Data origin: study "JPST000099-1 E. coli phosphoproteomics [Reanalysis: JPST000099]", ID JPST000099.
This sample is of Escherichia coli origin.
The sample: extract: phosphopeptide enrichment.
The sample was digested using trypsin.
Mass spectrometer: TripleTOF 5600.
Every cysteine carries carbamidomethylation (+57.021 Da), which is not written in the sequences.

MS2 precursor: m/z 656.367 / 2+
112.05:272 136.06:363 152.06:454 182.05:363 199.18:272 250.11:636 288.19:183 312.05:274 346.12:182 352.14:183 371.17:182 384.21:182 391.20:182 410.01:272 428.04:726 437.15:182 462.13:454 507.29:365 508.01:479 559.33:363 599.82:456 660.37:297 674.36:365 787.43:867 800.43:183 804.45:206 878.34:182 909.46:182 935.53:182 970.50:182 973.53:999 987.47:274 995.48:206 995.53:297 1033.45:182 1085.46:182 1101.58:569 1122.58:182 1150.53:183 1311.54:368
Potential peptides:
- LPQSVLDAEIAR 90%
Calculated mass: 1310.7194 Da
Cleavages seen: 5 of 11
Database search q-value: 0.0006
Protein: NAD-dependent dihydropyrimidine dehydrogenase subunit PreT (preT, Q8X645)
Residues: 172-183
Organism: Escherichia coli
Neutral mass: 1310.719 Da
Order not shown by the fragments: S4-V5, D7-R12
Assignments:
674.36 → y6
787.43 → y7 +L
973.53 → y9 +SV
1101.58 → y10 +Q
599.82 → y11 2+ +P
507.29 → b5-H2O